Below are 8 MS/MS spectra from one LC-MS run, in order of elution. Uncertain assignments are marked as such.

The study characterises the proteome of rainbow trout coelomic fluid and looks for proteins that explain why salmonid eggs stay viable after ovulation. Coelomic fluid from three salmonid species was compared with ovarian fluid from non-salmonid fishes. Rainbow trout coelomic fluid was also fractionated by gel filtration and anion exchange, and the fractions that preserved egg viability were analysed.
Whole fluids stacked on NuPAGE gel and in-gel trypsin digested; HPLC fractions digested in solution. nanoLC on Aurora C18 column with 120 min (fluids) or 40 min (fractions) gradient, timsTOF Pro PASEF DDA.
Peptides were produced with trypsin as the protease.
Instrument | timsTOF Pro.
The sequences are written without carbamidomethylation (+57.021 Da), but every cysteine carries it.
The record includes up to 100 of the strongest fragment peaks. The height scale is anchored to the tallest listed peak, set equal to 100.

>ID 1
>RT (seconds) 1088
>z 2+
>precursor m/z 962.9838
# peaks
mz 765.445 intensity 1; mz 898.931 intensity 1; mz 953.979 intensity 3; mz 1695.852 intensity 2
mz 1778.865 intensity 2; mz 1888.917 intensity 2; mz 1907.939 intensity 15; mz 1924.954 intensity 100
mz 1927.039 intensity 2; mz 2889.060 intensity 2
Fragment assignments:
- p, 1924.954
- p-H2O++, 953.979
- b15, 1778.865
- y14, 1695.852
Top candidate: QTHINLQSQRPSCVEK
Estimated probability: 0.60

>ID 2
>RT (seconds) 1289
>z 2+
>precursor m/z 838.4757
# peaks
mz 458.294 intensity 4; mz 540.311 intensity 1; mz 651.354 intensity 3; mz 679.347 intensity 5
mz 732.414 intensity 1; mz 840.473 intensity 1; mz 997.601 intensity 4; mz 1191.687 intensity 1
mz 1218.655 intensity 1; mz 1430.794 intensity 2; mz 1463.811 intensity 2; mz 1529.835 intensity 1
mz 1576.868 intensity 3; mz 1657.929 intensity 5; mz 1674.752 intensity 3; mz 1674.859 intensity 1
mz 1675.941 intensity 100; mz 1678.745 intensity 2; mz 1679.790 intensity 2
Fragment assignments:
- p, 1675.941
- b7, 679.347
- y4, 458.294
- y9, 997.601
- a7, 651.354
- y15, 1576.868
- y14, 1463.811
- b12, 1218.655
- y14++, 732.414
- y11, 1191.687
- b15, 1529.835
Top candidate: VLGNTGHPNSLKPITK
Estimated probability: 0.90
Molecular formula: C74H126N22O22
Cleavages seen: 6 of 15
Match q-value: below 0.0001
Residues whose order the peaks leave open: G3-T5, G6-H7, P8-K12, P13-T15

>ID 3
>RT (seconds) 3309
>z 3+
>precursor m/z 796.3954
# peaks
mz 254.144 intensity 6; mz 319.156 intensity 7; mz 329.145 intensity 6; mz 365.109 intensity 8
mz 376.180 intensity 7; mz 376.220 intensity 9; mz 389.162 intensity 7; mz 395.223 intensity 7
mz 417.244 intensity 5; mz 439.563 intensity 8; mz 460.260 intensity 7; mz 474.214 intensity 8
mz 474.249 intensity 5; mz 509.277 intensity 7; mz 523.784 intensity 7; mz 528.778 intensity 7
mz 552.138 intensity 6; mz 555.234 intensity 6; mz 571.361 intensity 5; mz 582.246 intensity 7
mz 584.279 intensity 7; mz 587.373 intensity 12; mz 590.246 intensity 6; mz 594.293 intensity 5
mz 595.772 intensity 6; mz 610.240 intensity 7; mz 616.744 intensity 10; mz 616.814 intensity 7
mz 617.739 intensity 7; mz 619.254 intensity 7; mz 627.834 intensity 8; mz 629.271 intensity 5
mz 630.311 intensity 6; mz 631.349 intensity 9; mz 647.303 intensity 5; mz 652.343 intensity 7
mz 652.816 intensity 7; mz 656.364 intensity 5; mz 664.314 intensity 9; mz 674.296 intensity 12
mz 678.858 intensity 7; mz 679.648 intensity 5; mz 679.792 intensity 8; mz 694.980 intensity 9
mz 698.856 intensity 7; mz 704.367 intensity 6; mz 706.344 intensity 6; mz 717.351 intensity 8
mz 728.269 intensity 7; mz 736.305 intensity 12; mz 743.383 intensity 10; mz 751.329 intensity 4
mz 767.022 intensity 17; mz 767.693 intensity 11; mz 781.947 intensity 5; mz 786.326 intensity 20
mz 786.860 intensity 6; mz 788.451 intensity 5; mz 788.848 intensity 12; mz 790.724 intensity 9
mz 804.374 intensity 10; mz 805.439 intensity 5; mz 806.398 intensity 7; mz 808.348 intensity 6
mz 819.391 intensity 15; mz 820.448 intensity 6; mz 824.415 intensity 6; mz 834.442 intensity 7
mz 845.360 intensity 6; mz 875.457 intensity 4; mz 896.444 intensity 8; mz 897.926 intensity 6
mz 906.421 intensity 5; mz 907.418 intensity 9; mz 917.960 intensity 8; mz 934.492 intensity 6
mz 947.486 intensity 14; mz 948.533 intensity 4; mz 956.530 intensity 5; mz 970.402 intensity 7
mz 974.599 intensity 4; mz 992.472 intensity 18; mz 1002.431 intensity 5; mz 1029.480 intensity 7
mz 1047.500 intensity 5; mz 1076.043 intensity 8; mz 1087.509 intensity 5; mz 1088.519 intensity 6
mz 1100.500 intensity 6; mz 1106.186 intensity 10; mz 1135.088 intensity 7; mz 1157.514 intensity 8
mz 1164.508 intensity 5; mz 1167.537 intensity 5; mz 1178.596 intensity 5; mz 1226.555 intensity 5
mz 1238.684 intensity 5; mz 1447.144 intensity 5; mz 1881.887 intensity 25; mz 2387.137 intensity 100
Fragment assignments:
- p, 2387.137
- b10, 992.472
- y6, 819.391
- y7, 947.486
- p-NH3+++, 790.724
- y10++, 616.814
- y18-NH3++, 1029.480
- y8++, 523.784
- y5, 704.367
- b17-H2O++, 897.926
- y7++, 474.249
- b6, 594.293
- y19++, 1087.509
Top candidate: VNVHGSETPAYDAVKDETWLR
Estimated probability: 0.90
Molecular formula: C105H159N29O35
Cleavages seen: 8 of 20
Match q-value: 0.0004
Residues whose order the peaks leave open: V1-N2, V3-S6, E7-A10, D12-A13, E17-R21

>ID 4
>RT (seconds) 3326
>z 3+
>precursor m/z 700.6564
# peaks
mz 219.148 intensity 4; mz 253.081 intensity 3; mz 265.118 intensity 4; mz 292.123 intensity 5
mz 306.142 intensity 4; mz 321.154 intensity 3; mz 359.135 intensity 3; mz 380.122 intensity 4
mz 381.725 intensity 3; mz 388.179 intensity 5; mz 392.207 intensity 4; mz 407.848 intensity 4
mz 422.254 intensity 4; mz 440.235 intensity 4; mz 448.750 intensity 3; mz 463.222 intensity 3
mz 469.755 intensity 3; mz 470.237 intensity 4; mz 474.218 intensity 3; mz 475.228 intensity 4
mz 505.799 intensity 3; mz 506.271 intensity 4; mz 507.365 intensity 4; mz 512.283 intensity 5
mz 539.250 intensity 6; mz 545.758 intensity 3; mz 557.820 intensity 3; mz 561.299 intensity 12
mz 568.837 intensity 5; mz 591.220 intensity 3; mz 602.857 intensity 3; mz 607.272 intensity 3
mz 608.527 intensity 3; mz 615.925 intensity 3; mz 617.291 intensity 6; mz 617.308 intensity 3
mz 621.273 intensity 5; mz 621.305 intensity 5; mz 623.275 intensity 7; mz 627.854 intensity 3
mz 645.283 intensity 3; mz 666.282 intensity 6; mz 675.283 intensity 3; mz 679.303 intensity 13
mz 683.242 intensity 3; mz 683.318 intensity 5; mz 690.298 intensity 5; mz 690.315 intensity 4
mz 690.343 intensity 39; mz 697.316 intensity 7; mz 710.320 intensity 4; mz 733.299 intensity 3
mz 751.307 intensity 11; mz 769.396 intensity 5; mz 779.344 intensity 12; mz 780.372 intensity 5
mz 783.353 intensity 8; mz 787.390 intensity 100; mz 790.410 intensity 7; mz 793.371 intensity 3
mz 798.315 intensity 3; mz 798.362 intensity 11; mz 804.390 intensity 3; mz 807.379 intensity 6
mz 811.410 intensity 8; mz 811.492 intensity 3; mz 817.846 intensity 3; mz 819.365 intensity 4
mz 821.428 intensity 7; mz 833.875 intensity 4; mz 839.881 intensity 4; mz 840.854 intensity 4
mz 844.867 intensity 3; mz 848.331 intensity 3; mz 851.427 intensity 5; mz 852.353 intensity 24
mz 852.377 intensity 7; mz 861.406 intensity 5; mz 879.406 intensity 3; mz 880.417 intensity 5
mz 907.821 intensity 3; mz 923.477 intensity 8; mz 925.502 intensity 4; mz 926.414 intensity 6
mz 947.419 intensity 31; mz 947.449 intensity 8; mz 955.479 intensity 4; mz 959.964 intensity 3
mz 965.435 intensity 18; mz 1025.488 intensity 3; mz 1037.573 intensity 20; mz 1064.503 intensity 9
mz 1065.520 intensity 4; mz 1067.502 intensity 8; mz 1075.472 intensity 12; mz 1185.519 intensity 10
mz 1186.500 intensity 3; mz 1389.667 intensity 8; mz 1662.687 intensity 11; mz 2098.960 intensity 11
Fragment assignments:
- y7, 787.390
- y6, 690.343
- y8, 947.419
- b6-H2O, 679.303
- y5, 561.299
- y9, 1075.472
- b7, 798.362
- y10-H2O, 1185.519
- b6, 697.316
- int FVEY, 539.250
- y3-NH3, 388.179
- b3, 306.142
- y14-NH3++, 839.881
- y8++, 474.218
- b8-H2O, 879.406
- b9, 1025.488
- y10-NH3, 1186.500
Top candidate: ASFVEYTVQQCPEGVTER
Estimated probability: 0.90
Molecular formula: C90H138N24O32S
Cleavages seen: 8 of 17
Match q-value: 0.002
Residues whose order the peaks leave open: A1-F3, V4-Y6, V8-Q9, G14-R18

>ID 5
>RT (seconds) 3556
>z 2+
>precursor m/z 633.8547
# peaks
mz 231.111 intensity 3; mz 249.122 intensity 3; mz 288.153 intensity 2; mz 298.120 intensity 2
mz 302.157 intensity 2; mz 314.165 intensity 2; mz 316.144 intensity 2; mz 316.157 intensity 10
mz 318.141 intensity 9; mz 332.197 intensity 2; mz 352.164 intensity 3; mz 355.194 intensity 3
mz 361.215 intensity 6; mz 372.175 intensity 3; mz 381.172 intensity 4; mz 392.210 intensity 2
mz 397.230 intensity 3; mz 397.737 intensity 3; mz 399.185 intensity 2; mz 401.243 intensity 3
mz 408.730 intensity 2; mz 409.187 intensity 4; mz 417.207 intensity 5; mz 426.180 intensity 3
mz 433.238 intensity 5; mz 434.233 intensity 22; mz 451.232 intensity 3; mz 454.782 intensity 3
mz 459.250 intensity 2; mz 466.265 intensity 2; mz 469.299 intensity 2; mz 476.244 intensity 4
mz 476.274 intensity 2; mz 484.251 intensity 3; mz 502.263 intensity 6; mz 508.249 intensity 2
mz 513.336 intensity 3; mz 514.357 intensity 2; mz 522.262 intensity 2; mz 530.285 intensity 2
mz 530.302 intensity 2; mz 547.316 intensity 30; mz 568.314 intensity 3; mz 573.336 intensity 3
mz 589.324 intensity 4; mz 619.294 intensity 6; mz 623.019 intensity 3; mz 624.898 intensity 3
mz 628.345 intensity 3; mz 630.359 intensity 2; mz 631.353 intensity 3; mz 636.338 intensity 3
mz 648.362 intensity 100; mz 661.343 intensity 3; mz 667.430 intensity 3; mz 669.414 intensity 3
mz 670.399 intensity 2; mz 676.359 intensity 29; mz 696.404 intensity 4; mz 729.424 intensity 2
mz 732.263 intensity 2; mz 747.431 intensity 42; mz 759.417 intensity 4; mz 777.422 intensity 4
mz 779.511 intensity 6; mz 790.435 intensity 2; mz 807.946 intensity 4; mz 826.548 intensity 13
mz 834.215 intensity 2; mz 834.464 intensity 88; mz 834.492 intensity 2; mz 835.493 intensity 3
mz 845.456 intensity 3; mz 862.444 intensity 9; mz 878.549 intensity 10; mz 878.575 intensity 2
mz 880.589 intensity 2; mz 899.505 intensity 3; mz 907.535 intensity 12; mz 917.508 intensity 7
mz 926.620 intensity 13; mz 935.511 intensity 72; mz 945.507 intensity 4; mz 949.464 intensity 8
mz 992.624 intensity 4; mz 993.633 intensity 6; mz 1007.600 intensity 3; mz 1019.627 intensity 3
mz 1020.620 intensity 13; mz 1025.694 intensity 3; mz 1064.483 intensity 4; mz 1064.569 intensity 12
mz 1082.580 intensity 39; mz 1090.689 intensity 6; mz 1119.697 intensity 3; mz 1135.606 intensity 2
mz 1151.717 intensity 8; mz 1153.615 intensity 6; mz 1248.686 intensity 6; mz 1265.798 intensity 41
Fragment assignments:
- y6, 648.362
- y8, 834.464
- y9, 935.511
- y7, 747.431
- y10, 1082.580
- y5, 547.316
- y4, 434.233
- y10-H2O, 1064.569
- y3-NH3, 316.157
- y9-H2O, 917.508
- b5-H2O, 502.263
- y11, 1153.615
- y4-NH3, 417.207
- b4, 433.238
- int FT, 249.122
- int FT-H2O, 231.111
- y9-H2O++, 459.250
- y7-H2O, 729.424
- y11-H2O, 1135.606
- y8-H2O++, 408.730
- y6-H2O, 630.359
- b3, 332.197
- int TSV, 288.153
- y5-NH3, 530.285
Top candidate: LAFTSVTLTSAR
Estimated probability: 0.99
Molecular formula: C56H95N15O18
Cleavages seen: 8 of 11
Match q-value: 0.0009
Residues whose order the peaks leave open: T9-R12

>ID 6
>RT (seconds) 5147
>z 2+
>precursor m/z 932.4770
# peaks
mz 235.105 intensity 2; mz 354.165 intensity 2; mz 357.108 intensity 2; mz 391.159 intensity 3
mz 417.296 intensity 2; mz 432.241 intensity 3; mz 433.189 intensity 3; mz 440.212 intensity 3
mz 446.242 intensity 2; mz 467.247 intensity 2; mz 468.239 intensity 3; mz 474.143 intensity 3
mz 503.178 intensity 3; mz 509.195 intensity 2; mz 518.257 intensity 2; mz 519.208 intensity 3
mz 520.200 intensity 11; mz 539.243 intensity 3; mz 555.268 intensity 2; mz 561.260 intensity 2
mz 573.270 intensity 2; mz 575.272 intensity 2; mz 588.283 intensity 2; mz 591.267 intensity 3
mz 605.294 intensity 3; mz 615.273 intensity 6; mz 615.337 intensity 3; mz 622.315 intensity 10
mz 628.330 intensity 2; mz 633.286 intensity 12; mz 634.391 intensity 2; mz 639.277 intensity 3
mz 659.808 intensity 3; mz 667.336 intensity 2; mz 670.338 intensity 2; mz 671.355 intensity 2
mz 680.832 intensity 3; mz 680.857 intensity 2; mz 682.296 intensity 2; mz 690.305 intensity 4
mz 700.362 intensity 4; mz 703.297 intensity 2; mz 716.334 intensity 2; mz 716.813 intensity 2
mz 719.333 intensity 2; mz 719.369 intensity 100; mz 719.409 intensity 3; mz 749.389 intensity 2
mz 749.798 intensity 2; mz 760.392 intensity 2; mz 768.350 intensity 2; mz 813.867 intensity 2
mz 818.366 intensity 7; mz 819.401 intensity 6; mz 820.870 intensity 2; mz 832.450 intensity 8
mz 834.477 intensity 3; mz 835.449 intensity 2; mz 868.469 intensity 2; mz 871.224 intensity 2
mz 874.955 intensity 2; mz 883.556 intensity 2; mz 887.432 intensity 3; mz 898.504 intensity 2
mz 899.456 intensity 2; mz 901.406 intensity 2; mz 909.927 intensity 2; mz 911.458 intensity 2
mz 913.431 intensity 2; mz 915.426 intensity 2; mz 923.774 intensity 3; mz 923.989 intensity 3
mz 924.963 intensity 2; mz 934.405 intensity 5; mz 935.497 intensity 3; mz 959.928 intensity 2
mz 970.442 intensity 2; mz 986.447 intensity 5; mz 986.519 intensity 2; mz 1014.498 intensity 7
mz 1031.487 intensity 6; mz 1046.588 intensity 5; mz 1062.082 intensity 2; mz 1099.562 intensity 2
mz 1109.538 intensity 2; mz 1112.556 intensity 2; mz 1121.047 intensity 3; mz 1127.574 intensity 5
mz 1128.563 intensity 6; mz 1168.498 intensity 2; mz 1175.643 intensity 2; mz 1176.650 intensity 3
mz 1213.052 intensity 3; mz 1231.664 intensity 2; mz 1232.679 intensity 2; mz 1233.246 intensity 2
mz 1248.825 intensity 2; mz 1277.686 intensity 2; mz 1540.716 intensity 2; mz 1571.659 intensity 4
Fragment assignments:
- y7, 719.369
- y6, 622.315
- y8, 832.450
- b7, 818.366
- b9-H2O, 1014.498
- b10-NH3, 1128.563
- b5-NH3, 615.273
- y10, 1046.588
- b10-H2O, 1127.574
- b4, 519.208
- y6-NH3, 605.294
- y4, 468.239
- int FQEL, 518.257
- b8-H2O, 913.431
- y9++, 467.247
- y11, 1175.643
- int SF, 235.105
Top candidate: NFQELGEITIPPGSFSK
Estimated probability: 0.90
Molecular formula: C85H130N20O27
Cleavages seen: 8 of 16
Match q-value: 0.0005
Residues whose order the peaks leave open: N1-E4, L5-G6, P12-G13, S14-K17

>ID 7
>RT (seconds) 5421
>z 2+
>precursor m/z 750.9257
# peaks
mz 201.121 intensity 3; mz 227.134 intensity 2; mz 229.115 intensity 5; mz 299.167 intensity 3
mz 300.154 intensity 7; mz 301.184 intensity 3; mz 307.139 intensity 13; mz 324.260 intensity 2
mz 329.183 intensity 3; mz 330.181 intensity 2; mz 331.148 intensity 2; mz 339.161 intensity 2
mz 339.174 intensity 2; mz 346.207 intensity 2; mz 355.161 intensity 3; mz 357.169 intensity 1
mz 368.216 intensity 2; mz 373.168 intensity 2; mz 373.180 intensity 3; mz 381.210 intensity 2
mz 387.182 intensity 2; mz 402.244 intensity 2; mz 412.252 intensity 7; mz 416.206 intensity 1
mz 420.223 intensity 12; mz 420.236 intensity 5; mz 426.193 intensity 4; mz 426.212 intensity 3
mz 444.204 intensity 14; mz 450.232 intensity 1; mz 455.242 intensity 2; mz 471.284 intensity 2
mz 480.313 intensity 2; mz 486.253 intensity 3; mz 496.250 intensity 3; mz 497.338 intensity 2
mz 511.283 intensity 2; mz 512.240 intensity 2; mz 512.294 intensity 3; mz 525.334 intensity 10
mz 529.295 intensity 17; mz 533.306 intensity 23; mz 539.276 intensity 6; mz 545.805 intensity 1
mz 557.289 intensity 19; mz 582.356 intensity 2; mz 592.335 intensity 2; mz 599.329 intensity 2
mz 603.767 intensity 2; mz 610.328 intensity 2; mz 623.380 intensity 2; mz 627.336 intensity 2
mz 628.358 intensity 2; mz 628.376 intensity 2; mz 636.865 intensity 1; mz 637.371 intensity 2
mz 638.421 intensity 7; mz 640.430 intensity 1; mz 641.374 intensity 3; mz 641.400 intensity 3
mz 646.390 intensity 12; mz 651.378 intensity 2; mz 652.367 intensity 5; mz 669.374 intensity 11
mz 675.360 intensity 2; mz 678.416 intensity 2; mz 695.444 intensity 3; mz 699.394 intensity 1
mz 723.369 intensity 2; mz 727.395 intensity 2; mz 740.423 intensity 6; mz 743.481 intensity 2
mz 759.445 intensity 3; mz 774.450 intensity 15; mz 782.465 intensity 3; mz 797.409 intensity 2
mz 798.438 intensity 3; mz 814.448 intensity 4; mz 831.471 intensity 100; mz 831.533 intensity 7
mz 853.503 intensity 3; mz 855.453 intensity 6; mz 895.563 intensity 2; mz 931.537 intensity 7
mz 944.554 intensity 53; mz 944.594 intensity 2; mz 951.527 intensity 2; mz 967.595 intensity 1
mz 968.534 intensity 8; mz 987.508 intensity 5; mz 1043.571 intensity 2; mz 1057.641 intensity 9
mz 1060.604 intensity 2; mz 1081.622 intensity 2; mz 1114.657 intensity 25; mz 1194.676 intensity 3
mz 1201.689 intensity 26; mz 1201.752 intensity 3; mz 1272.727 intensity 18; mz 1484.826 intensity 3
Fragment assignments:
- y7, 831.471
- y8, 944.554
- y11, 1201.689
- y10, 1114.657
- y4, 533.306
- b6, 557.289
- y12, 1272.727
- a6, 529.295
- y6, 774.450
- b5, 444.204
- y2, 307.139
- y5, 646.390
- y3, 420.223
- y9, 1057.641
- b10, 968.534
- b3, 300.154
- int LIGQ, 412.252
- b9, 855.453
- b6-H2O, 539.276
- b2, 229.115
- b7-H2O, 652.367
- y7-NH3, 814.448
- b5-H2O, 426.193
- a2, 201.121
- int IGQ, 299.167
- y12-NH3++, 628.358
- y11-H2O++, 592.335
- b8, 727.395
- b4, 387.182
- b11, 1081.622
- a8, 699.394
- y12++, 636.865
Top candidate: DIASGLIGQILICK
Estimated probability: 0.99
Molecular formula: C66H117N17O20S
Cleavages seen: 11 of 13
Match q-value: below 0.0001
Residues whose order the peaks leave open: D1-I2, C13-K14

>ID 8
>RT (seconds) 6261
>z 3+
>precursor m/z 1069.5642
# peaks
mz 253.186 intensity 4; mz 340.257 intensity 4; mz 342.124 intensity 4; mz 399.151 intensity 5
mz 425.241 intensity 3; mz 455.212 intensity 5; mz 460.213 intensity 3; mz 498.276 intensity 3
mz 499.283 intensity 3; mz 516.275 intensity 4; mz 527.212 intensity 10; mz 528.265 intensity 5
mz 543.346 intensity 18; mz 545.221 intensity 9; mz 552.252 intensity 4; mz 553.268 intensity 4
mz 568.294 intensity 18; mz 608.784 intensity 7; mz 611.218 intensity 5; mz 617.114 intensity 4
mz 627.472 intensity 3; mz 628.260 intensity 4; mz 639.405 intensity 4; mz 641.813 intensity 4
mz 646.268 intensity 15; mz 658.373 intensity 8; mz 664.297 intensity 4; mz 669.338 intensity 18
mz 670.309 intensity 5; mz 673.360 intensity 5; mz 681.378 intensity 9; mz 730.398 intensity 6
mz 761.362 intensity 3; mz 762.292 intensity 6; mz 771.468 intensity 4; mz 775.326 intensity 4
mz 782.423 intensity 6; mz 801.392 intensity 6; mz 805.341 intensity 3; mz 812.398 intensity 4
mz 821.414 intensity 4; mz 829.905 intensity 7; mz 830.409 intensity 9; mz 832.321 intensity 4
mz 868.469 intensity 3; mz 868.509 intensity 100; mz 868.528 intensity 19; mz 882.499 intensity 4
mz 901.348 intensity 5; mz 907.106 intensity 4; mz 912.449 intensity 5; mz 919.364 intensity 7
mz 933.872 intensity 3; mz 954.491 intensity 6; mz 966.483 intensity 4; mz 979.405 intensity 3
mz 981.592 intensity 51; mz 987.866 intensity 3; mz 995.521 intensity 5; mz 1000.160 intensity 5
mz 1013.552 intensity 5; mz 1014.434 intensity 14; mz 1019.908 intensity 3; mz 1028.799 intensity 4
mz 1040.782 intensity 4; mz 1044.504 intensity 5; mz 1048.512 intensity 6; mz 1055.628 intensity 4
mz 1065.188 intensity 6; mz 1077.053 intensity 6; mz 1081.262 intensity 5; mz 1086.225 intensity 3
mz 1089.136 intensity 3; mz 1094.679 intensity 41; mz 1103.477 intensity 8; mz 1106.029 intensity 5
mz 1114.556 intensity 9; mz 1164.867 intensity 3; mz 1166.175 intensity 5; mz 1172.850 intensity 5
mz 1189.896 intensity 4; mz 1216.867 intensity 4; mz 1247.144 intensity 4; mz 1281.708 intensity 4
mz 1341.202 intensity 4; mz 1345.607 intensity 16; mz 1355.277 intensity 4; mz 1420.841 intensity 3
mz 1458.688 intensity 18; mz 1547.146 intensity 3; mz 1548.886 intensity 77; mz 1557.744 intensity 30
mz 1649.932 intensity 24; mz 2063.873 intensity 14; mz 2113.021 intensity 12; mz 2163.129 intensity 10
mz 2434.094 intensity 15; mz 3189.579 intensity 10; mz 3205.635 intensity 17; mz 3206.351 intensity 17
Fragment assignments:
- y8, 868.509
- y14, 1548.886
- y9, 981.592
- y10, 1094.679
- b15, 1557.744
- y15, 1649.932
- y5, 543.346
- int PEDII, 568.294
- b14, 1458.688
- b13, 1345.607
- b6, 646.268
- b10-H2O, 1014.434
- b20, 2113.021
- b5-H2O, 527.212
- b5, 545.221
- int PEDIIL, 681.378
- b11, 1103.477
- y6, 658.373
- b9, 919.364
- b9-H2O, 901.348
- b4-H2O, 399.151
- int PEDI, 455.212
- b6-H2O, 628.260
- y7, 771.468
- int IIL, 340.257
- b8, 832.321
- int LDPV, 425.241
Top candidate: DAETQTDASIAIEIVTPEDIILPLDPVSLK
Estimated probability: 0.99
Molecular formula: C142H236N32O51
Cleavages seen: 15 of 29
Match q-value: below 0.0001
Residues whose order the peaks leave open: D1-Q5, D7-A8, I10-A11, I12-E13, P17-I20, P26-K30